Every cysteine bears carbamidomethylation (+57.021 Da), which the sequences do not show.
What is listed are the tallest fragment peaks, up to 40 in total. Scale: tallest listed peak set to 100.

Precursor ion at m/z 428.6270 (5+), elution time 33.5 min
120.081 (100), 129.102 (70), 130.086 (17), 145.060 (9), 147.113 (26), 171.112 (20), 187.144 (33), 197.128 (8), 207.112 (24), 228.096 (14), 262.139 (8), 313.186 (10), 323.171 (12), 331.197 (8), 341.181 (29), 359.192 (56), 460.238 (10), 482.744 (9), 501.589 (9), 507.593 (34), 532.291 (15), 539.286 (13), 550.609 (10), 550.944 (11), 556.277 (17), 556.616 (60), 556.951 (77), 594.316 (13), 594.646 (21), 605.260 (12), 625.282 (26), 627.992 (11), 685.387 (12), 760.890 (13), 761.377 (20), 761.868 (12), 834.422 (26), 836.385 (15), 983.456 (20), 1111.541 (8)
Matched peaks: y1 = 147.113, y2 = 262.139, y4 = 460.238, y6 = 685.387, y9²⁺ = 532.291, y13²⁺ = 760.890, y13³⁺ = 507.593, y14²⁺ = 834.422, y14³⁺ = 556.616, y16³⁺ = 627.992, b2 = 171.112, b4 = 359.192, b16³⁺ = 594.316, y1-H2O = 129.102, y1-NH3 = 130.086, y5-H2O = 539.286, b4-H2O = 341.181, a4 = 331.197, GS internal = 145.060, imm(F) = 120.081, y14³⁺ M+1 = 556.951, b16³⁺ M+1 = 594.646
Proposed peptide: IGSTIFGERDYSKKPTPDK (very high, 99%)
Modifications: none | Formula: C95H151N25O31 | Calculated mass: 2138.1008 Da | Precursor error: -1.0 ppm | Intensity explained: 71% | Protein's organism: Homo sapiens | Residues whose order the peaks leave open: I1-G2, G7-D10, Y11-K13, K14-P15

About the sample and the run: Organism: Homo sapiens. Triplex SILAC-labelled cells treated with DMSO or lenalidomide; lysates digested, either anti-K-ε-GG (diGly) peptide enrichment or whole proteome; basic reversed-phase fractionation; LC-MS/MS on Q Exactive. Sample details: extract: whole proteome; method: triplex SILAC (light/medium/heavy), basic reversed-phase fractionation, Q Exactive; silac mix: light lenalidomide 1 uM, medium lenalidomide 10 uM, heavy DMSO; fraction: 10. Proteins were subjected to digestion with trypsin. Which fragmentation method? HCD.